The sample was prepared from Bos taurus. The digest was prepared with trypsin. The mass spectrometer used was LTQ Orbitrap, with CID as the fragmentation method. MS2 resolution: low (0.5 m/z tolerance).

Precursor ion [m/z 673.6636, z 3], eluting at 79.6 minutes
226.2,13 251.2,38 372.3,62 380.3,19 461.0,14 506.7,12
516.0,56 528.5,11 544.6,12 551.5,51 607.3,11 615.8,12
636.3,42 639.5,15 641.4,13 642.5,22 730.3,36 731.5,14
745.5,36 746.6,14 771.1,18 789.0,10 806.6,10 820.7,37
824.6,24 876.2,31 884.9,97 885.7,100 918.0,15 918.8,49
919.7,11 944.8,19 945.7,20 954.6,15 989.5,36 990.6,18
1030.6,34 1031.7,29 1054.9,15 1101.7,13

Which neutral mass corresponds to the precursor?
The value is 2017.969 Da, the product of (m/z − 1.00728) and 3.

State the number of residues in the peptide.
Residues: 17.

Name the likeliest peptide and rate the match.
LHEVYFEAPTC(cam)QGDPKK (very strong)

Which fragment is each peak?
884.9: y15++
372.3: y3
516.0: y9++
551.5: y10++
636.3: y16+++
251.2: b2
820.7: y14++
989.5: b8
1030.6: y9
824.6: b14++
642.5: b5
380.3: b3
771.1: y13++
990.6: b8 iso1
1101.7: y10
615.8: y11++

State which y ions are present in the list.
y3, y9, y10, y11, y13, y14, y15 and y16.

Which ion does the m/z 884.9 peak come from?
For m/z 884.9, the assignment is y15++: the last 15 residues (EVYFEAPTCQGDPKK), charge 2+.

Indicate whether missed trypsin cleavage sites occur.
1 in total, after K16.